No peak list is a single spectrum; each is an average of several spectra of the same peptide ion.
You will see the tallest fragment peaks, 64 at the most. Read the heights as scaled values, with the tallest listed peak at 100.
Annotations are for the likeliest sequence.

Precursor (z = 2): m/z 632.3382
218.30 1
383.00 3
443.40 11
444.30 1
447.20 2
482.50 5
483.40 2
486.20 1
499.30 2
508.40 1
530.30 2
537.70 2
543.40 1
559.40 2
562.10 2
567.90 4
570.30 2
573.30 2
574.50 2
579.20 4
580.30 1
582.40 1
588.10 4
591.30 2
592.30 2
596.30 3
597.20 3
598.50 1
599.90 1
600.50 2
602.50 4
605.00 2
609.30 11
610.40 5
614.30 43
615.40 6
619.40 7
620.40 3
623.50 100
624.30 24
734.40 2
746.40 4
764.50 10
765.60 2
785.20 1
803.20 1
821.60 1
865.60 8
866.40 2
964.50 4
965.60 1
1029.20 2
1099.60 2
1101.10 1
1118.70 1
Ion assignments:
| m/z | ion |
|---|---|
| 383.00 | y7^2 |
| 443.40 | y4 |
| 444.30 | y4 iso1 |
| 482.50 | b5-18 |
| 483.40 | b5-18 iso1 |
| 530.30 | y5 |
| 567.90 | y11^2 |
| 609.30 | y6-18 or a6 |
| 619.40 | b6-18 |
| 620.40 | b6-18 iso1 |
| 623.50 | p-18^2 |
| 734.40 | b7 |
| 746.40 | y7-18 |
| 764.50 | y7 |
| 765.60 | y7 iso1 |
| 865.60 | y8 |
| 866.40 | y8 iso1 |
| 964.50 | y9 |
| 965.60 | y9 iso1 |
Matches: {"EGIVTHPSPQAK": "almost certain"}
PTMs: none
Calculated monoisotopic mass: 1262.6619 Da
Species: Schizosaccharomyces pombe
Order not fixed by the main ion series: G2-I3, H6-P7, P9-K12

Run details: Derived from Schizosaccharomyces pombe. Frag. method: CID. Fragments were measured at unit resolution, so match them within 0.5 m/z.